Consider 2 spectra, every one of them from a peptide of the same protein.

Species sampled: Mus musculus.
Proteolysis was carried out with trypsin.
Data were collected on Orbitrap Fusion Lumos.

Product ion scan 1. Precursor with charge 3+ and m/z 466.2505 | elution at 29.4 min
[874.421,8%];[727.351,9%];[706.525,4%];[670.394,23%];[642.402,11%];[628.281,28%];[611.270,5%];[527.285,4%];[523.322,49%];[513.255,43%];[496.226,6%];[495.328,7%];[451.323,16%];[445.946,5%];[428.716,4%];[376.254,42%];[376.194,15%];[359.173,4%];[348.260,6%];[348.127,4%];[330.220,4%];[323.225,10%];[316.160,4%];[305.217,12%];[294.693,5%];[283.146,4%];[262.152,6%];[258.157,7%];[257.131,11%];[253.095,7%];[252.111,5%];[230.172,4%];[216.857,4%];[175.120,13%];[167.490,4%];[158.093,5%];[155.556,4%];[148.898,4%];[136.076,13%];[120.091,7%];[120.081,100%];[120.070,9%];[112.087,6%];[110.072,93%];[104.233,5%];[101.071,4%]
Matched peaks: 120.081 = immonium F, 110.072 = immonium H, 523.322 = b2, 513.255 = y4, 376.254 = b1, 628.281 = y5, 670.394 = b3, 376.194 = y3, 175.120 = y1, 305.217 = intact tag, 642.402 = a3, 257.131 = y4^2+, 727.351 = y6, 874.421 = y7, 253.095 = DH internal, 495.328 = a2, 348.260 = a1, 112.087 = immonium R-NH3, 262.152 = y2, 496.226 = y4-NH3, 252.111 = HN internal, 158.093 = y1-NH3, 359.173 = y3-NH3
Best hit: (tmtpro)-AFFVDHNSR (0.99)

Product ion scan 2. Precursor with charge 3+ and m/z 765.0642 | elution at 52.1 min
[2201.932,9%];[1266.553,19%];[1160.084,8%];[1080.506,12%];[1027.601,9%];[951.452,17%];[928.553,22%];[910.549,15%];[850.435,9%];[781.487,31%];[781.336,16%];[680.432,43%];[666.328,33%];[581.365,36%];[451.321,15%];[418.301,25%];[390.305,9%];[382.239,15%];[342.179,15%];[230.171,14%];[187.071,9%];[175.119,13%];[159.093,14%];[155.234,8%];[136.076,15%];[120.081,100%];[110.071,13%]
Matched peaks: 120.081 = immonium F, 680.432 = b3, 581.365 = b2, 666.328 = y6, 781.487 = b4, 418.301 = b1, 928.553 = b5, 1266.553 = y12, 951.452 = y9, 781.336 = y7, 136.076 = immonium Y, 342.179 = y3-NH3, 910.549 = b5-H2O, 175.119 = y1, 1080.506 = y10, 1027.601 = b6, 390.305 = a1, 187.071 = GE internal
Best hit: (tmtpro)-LYVTFVGEEGLDYSGPSR (0.99)

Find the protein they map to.
E3 ubiquitin-protein ligase HECW2 (Hecw2, Q6I6G8).